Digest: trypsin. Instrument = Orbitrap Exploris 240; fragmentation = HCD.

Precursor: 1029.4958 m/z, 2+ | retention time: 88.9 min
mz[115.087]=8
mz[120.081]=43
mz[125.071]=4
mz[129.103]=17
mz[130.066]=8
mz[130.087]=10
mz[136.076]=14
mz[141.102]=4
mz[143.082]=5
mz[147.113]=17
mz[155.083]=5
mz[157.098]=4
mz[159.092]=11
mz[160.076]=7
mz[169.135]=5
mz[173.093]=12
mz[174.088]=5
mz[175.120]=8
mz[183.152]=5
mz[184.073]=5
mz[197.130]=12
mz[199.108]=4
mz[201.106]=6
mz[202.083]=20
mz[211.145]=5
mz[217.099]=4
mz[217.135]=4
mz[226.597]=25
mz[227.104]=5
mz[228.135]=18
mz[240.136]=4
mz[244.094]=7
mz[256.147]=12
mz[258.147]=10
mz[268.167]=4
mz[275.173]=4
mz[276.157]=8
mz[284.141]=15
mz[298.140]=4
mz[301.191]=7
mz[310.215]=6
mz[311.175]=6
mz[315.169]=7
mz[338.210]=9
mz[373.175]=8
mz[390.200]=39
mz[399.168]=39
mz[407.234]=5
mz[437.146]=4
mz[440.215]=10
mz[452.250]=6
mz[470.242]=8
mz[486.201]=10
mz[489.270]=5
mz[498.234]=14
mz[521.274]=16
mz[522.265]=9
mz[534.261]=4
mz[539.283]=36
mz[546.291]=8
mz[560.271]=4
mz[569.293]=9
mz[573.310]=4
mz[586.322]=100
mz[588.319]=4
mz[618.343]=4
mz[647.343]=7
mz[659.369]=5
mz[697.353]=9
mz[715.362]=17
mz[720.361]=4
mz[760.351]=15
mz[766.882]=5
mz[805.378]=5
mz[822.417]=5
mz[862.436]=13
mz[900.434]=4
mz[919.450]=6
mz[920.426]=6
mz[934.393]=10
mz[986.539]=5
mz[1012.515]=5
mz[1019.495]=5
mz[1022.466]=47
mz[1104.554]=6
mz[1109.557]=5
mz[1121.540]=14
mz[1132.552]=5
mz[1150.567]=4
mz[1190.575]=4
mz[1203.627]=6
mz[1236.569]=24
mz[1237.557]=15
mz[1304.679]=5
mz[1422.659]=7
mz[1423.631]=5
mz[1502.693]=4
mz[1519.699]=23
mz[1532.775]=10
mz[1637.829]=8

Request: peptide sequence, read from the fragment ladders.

The precursor's neutral mass is 2056.977 Da, given m/z 1029.4958 and charge 2+.

Take water plus a proton (19.018) as the start and read the y series from the C-terminus:
y1 147.113: +128.095 = K
y2 276.157: +129.044 = E
y3 390.200: +114.043 = N
y4 489.270: +99.070 = V
y5 586.322: +97.052 = P
y6 715.362: +129.040 = E
y7 862.436: +147.074 = F
y8 1022.466: +160.030 = C(+57.02)
y9 1121.540: +99.074 = V
y10 1236.569: +115.029 = D
y11 1422.659: +186.090 = W
y12 1519.699: +97.040 = P
MH+ minus the last y ion: 538.29 = an unread stretch

The b series goes from the N-terminus, and its starting value is a proton (1.007):
b? 338.210: +337.203 = an unread stretch
b? 452.250: +114.040 = N
b? 539.283: +87.033 = S
b? 822.417: +283.134 = a gap that fits P + W (order open)

That gives <337.203>NSPWDVC[+57.0215]FEPVNEK; these steps do not settle the rest.

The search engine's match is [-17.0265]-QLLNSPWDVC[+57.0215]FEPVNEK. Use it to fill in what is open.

Gap 337.203 -> [-17.0265]-QLL (337.200)
Whole peptide: calculated 2056.956 Da, measured 2056.977.

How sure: 99%
Explained peaks: 120.081 imm(F); 129.103 y(1)-H2O; 130.087 y(1)-NH3; 147.113 y(1); 159.092 imm(W); 174.088 int NS-CO; 184.073 int NS-H2O; 197.130 a(2); 199.108 int EP-CO; 202.083 int NS; 227.104 int EP; 228.135 int LN; 244.094 int NE; 256.147 int PW-CO; 258.147 y(2)-H2O; 276.157 y(2); 284.141 int PW; 310.215 a(3); 311.175 int PVN; 315.169 int LNS; 338.210 b(3); 373.175 y(3)-NH3; 390.200 y(3); 399.168 int PWD; 440.215 int EPVN; 452.250 b(4); 486.201 int SPWD; 489.270 y(4); 498.234 int PWDV; 521.274 b(5)-H2O; 522.265 b(5)-NH3; 539.283 b(5); 569.293 y(5)-NH3; 586.322 y(5); 697.353 y(6)-H2O; 715.362 y(6); 760.351 y(12)++; 822.417 b(7); 862.436 y(7); 920.426 b(8)-NH3; 1019.495 b(9)-NH3; 1022.466 y(8); 1121.540 y(9); 1236.569 y(10); 1422.659 y(11); 1519.699 y(12)
Likely interfering peptide: LAFSEVLSSDTVFSAPMTETNSLLGVDQK/3 at m/z 1029.52, with 275.173 y(2); 546.291 y(5); 647.343 b(6); 1150.567 b(11); 1203.627 y(11); 1304.679 y(12); 1532.775 y(14)